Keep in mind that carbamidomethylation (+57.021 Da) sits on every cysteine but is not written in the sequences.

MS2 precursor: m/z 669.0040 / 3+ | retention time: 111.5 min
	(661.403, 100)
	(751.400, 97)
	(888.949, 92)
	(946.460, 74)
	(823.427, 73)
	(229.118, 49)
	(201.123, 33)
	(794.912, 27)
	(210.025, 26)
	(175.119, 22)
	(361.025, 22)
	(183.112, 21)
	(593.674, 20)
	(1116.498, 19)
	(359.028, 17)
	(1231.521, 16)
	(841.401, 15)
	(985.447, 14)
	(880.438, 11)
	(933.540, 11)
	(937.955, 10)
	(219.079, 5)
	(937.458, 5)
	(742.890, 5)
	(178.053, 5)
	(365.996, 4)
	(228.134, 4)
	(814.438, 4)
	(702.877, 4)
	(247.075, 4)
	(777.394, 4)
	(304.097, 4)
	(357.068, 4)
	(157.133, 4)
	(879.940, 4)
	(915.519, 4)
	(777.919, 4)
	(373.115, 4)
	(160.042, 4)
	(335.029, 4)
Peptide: IDMGSPNMNLRDPILYR
Assignment confidence: firm
Lower-ranked matches: n/a
Modifications: none; Elemental formula: C86H141N25O26S2; Calculated monoisotopic mass: 2003.9921 Da; Precursor mass error: -1.0 ppm; Explained intensity: 74%; Cleavages seen: 8 of 16; Protein: Glutamine--tRNA ligase (glnS, Q9I2U8); Stretches of unproven order: N7-D12, P13-Y16
Labelled peaks:
| m/z | ion |
|---|---|
| 175.119 | y1 |
| 201.123 | a2 |
| 219.079 | int(DM-28) |
| 228.134 | int(NL) |
| 229.118 | b2 |
| 247.075 | int(DM) |
| 304.097 | int(DMG) |
| 661.403 | y5 |
| 702.877 | y11^2 |
| 742.890 | y12-17^2 |
| 751.400 | y12^2 |
| 794.912 | y13^2 |
| 823.427 | y14^2 |
| 879.940 | y15-18^2 |
| 880.438 | y15-17^2 |
| 888.949 | y15^2 |
| 937.458 | y16-18^2 |
| 937.955 | y16-17^2 |
| 946.460 | y16^2 |

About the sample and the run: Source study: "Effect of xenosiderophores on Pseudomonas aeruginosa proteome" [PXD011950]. Species: Pseudomonas aeruginosa PAO1. Conditions of this sample: strain: PAO1; material: cell lysate; medium: iron-starvation medium. The protease here was trypsin. The instrument in this experiment was Q Exactive.